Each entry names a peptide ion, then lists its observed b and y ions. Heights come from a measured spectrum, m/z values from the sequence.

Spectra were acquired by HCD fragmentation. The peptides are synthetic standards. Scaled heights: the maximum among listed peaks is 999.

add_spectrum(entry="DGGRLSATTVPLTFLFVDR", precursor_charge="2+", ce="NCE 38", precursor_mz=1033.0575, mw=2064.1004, peak_list={175.119: (660, "y1"), 230.077: (95, "b3"), 386.178: (120, "b4"), 859.427: (105, "b9"), 897.483: (96, "y7"), 958.495: (314, "b10"), 975.544: (999, "y18 2+"), 1107.620: (409, "y9"), 1206.688: (114, "y10"), 1307.736: (115, "y11"), 1408.783: (147, "y12"), 1479.821: (123, "y13"), 1566.853: (137, "y14"), 1890.996: (132, "b18")})

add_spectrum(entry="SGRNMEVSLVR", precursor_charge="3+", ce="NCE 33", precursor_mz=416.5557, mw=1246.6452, peak_list={145.061: (10, "b2"), 175.119: (355, "y1"), 194.139: (8, "y3 2+"), 237.655: (10, "y4 2+"), 273.626: (28, "b5 2+"), 274.187: (228, "y2"), 301.162: (78, "b3"), 338.148: (50, "b6 2+"), 387.271: (237, "y3"), 415.205: (213, "b4"), 474.303: (999, "y4"), 546.245: (242, "b5"), 573.372: (455, "y5"), 580.814: (37, "y10 2+"), 675.288: (559, "b6"), 702.414: (66, "y6"), 774.356: (36, "b7"), 861.388: (17, "b8")})

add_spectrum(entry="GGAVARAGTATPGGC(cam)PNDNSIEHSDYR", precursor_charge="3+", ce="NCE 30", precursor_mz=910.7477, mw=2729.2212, peak_list={175.119: (70, "y1"), 186.087: (34, "b3"), 285.156: (12, "b4"), 338.182: (999, "y2"), 339.154: (60, "y5 2+"), 403.675: (31, "y6 2+"), 406.722: (9, "b10 2+"), 453.209: (64, "y3"), 457.246: (38, "b11 2+"), 460.217: (26, "y7 2+"), 503.733: (35, "y8 2+"), 512.294: (46, "b6"), 540.241: (200, "y4"), 560.755: (124, "y9 2+"), 562.794: (29, "b14 2+"), 583.331: (34, "b7"), 618.268: (40, "y10 2+"), 640.353: (33, "b8"), 642.809: (49, "b15 2+"), 675.289: (14, "y11 2+"), 677.300: (265, "y5"), 691.336: (40, "b16 2+"), 723.816: (571, "y12 2+"), 741.400: (57, "b9"), 803.831: (95, "y13 2+"), 806.343: (342, "y6"), 812.437: (218, "b10"), 832.342: (53, "y14 2+"), 860.853: (9, "y15 2+"), 862.892: (10, "b19 2+"), 909.379: (448, "y16 2+"), 913.485: (999, "b11"), 919.427: (132, "y7"), 959.903: (41, "y17 2+"), 995.421: (11, "y18 2+"), 1006.459: (123, "y8"), 1067.559: (81, "b13"), 1074.456: (9, "y20 2+"), 1096.001: (46, "b23 2+"), 1120.502: (141, "y9"), 1124.581: (190, "b14"), 1139.517: (10, "b24 2+"), 1188.025: (41, "y22 2+"), 1197.030: (259, "b25 2+"), 1223.544: (12, "y23 2+"), 1235.529: (97, "y10"), 1278.562: (14, "b26 2+"), 1284.611: (352, "b15"), 1349.572: (61, "y11"), 1446.624: (294, "y12"), 1610.734: (43, "b18")})

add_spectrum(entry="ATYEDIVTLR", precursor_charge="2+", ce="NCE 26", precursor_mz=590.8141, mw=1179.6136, peak_list={173.092: (394, "b2"), 175.119: (88, "y1"), 288.203: (92, "y2"), 301.205: (2, "y5 2+"), 336.155: (55, "b3"), 389.251: (453, "y3"), 423.240: (6, "y7 2+"), 465.198: (121, "b4"), 488.319: (695, "y4"), 504.772: (748, "y8 2+"), 555.295: (132, "y9 2+"), 580.225: (133, "b5"), 601.403: (350, "y5"), 693.309: (76, "b6"), 716.430: (999, "y6"), 792.377: (29, "b7"), 845.473: (765, "y7"), 893.425: (8, "b8"), 1006.509: (2, "b9"), 1008.536: (685, "y8"), 1109.584: (21, "y9")})

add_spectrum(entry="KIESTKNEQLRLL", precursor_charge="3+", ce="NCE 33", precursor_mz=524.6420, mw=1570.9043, peak_list={132.102: (108, "y1"), 242.186: (147, "b2"), 245.186: (88, "y2"), 257.689: (5, "y4 2+"), 321.719: (11, "y5 2+"), 344.205: (22, "b6 2+"), 371.229: (86, "b3"), 386.240: (6, "y6 2+"), 401.227: (49, "b7 2+"), 401.287: (322, "y3"), 458.261: (26, "b4"), 465.748: (76, "b8 2+"), 507.309: (225, "y8 2+"), 514.371: (463, "y4"), 529.777: (27, "b9 2+"), 557.833: (160, "y9 2+"), 559.309: (98, "b5"), 586.320: (35, "b10 2+"), 601.349: (427, "y10 2+"), 642.430: (446, "y5"), 664.370: (27, "b11 2+"), 665.870: (999, "y11 2+"), 687.404: (110, "b6"), 722.412: (669, "y12 2+"), 771.472: (425, "y6"), 801.446: (9, "b7"), 885.515: (486, "y7"), 1013.610: (70, "y8"), 1114.658: (32, "y9"), 1201.690: (49, "y10")})

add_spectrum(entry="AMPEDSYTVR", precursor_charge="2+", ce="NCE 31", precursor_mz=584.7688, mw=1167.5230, peak_list={175.119: (94, "y1"), 203.085: (49, "b2"), 274.187: (16, "y2"), 375.235: (35, "y3"), 483.730: (999, "y8 2+"), 538.298: (52, "y4"), 549.250: (8, "y9 2+"), 625.330: (183, "y5"), 740.357: (421, "y6"), 869.400: (372, "y7"), 966.453: (506, "y8")})

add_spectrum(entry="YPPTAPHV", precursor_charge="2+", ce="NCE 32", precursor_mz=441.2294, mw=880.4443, peak_list={118.086: (25, "y1"), 255.145: (250, "y2"), 261.123: (143, "b2"), 311.171: (284, "y6 2+"), 352.198: (842, "y3"), 359.698: (732, "y7 2+"), 423.235: (140, "y4"), 524.283: (120, "y5"), 530.261: (14, "b5"), 621.336: (999, "y6"), 627.314: (6, "b6"), 718.388: (101, "y7")})

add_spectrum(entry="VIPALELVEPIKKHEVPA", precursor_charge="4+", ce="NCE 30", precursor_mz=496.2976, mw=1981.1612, peak_list={187.108: (999, "y2"), 213.160: (224, "b2"), 286.176: (37, "y3"), 310.213: (25, "b3"), 340.206: (4, "y9 3+"), 381.250: (101, "b4"), 404.737: (6, "y7 2+"), 415.219: (2, "y4"), 416.243: (5, "y11 3+"), 453.938: (5, "y12 3+"), 461.279: (4, "y8 2+"), 494.334: (43, "b5"), 496.952: (7, "y13 3+"), 509.806: (203, "y9 2+"), 552.278: (23, "y5"), 574.327: (61, "y10 2+"), 590.677: (253, "y16 3+"), 623.376: (114, "b6"), 623.861: (98, "y11 2+"), 680.403: (91, "y12 2+"), 736.460: (20, "b7"), 744.925: (69, "y13 2+"), 801.467: (69, "y14 2+"), 808.468: (16, "y7"), 836.985: (43, "y15 2+"), 849.003: (3, "b15 2+"), 921.552: (5, "y8"), 1018.604: (31, "y9"), 1061.624: (18, "b10"), 1147.647: (6, "y10"), 1174.708: (17, "b11")})

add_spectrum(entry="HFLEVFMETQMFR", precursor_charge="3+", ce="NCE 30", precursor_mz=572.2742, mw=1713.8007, peak_list={175.119: (304, "y1"), 322.187: (176, "y2"), 453.228: (501, "y3"), 527.261: (338, "b4"), 581.286: (126, "y4"), 626.330: (999, "b5"), 682.334: (762, "y5"), 773.398: (815, "b6"), 811.377: (804, "y6"), 904.439: (128, "b7"), 942.417: (350, "y7")})

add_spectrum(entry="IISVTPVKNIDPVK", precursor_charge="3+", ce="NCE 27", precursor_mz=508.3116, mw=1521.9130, peak_list={147.113: (39, "y1"), 227.175: (111, "b2"), 246.181: (6, "y2"), 314.207: (9, "b3"), 343.234: (228, "y3"), 407.245: (3, "y7 2+"), 456.779: (3, "y8 2+"), 458.261: (12, "y4"), 505.306: (140, "y9 2+"), 555.830: (133, "y10 2+"), 571.345: (5, "y5"), 605.364: (31, "y11 2+"), 648.880: (999, "y12 2+"), 685.388: (24, "y6"), 705.422: (238, "y13 2+"), 813.483: (23, "y7"), 912.551: (6, "y8"), 1009.604: (108, "y9"), 1110.652: (20, "y10")})

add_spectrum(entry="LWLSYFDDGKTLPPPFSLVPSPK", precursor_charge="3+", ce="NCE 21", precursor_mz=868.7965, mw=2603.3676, peak_list={300.171: (303, "b2"), 413.255: (94, "b3"), 534.808: (58, "y10 2+"), 583.334: (999, "y11 2+"), 840.472: (236, "y16 2+"), 971.520: (199, "y18 2+"), 1053.051: (79, "y19 2+"), 1068.609: (110, "y10"), 1096.567: (182, "y20 2+"), 1153.109: (213, "y21 2+"), 1165.662: (231, "y11"), 1439.721: (247, "b12")})

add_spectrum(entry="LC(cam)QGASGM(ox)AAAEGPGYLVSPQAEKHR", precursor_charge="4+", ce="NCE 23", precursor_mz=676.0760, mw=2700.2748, peak_list={175.119: (52, "y1"), 274.122: (150, "b2"), 312.178: (31, "y2"), 402.181: (67, "b3"), 433.236: (28, "y7 2+"), 440.273: (17, "y3"), 459.202: (22, "b4"), 476.752: (78, "y8 2+"), 494.600: (417, "y13 3+"), 513.607: (212, "y14 3+"), 526.286: (129, "y9 2+"), 530.239: (227, "b5"), 556.622: (52, "y15 3+"), 580.301: (100, "y16 3+"), 582.828: (173, "y10 2+"), 603.980: (45, "y17 3+"), 627.659: (47, "y18 3+"), 664.359: (106, "y11 2+"), 674.293: (164, "b7"), 676.670: (983, "y19 3+"), 692.870: (107, "y12 2+"), 741.397: (835, "y13 2+"), 767.374: (52, "y23 3+"), 769.907: (999, "y14 2+"), 810.061: (98, "y24 3+"), 821.328: (162, "b8"), 834.429: (773, "y15 2+"), 865.464: (50, "y7"), 869.947: (986, "y16 2+"), 892.365: (209, "b9"), 905.466: (274, "y17 2+"), 940.984: (144, "y18 2+"), 952.496: (61, "y8"), 963.402: (126, "b10"), 1034.439: (62, "b11"), 1163.482: (38, "b12"), 1220.503: (38, "b13")})

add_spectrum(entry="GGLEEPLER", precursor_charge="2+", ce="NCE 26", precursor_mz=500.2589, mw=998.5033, peak_list={115.050: (13, "b2"), 175.119: (61, "y1"), 228.134: (220, "b3"), 257.653: (107, "y4 2+"), 304.162: (39, "y2"), 322.174: (3, "y5 2+"), 357.177: (122, "b4"), 386.695: (17, "y6 2+"), 417.246: (26, "y3"), 443.237: (69, "y7 2+"), 471.748: (9, "y8 2+"), 486.219: (68, "b5"), 514.298: (999, "y4"), 583.272: (2, "b6"), 643.341: (595, "y5"), 696.356: (6, "b7"), 772.384: (550, "y6"), 825.399: (7, "b8"), 885.468: (17, "y7")})